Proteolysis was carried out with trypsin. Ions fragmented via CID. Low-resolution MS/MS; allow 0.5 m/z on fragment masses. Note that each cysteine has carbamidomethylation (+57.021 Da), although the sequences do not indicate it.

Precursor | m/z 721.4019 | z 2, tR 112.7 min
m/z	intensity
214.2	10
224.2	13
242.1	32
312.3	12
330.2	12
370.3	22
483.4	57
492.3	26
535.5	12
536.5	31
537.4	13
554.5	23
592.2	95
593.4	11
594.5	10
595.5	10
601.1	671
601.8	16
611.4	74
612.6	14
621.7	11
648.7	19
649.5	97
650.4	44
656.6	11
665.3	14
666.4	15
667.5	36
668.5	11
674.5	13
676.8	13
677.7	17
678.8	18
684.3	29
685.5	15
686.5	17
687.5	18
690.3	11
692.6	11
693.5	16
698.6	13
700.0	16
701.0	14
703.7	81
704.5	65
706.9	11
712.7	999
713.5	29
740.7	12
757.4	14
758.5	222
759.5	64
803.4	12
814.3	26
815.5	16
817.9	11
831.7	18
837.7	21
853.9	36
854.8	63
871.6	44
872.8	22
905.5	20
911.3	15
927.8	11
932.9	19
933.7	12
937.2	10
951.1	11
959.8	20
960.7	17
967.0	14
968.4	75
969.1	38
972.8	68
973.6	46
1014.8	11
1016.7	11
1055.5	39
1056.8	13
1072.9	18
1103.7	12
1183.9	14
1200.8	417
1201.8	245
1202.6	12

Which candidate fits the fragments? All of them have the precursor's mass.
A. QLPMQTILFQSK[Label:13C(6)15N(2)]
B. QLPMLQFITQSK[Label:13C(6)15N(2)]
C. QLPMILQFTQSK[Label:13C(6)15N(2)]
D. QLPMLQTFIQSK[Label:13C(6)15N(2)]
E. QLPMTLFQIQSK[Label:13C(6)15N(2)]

Candidate E. Compare the matched b and y ions: 7 for A, 7 for B, 7 for C, 9 for D and 14 for E.

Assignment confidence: 0.99
Peaks accounted for: 370.3 y3 | 483.4 y4 | 554.5 b5-17 | 592.2 y10-18(2+) | 601.1 y10(2+) | 611.4 y5 | 667.5 b6-17 | 668.5 b6-17 iso1 | 684.3 b6 | 685.5 b6 iso1 | 712.7 prec-18(2+) | 758.5 y6 | 759.5 y6 iso1 | 871.6 y7 | 959.8 b8 | 972.8 y8 | 973.6 y8 iso1 | 1200.8 y10 | 1201.8 y10 iso1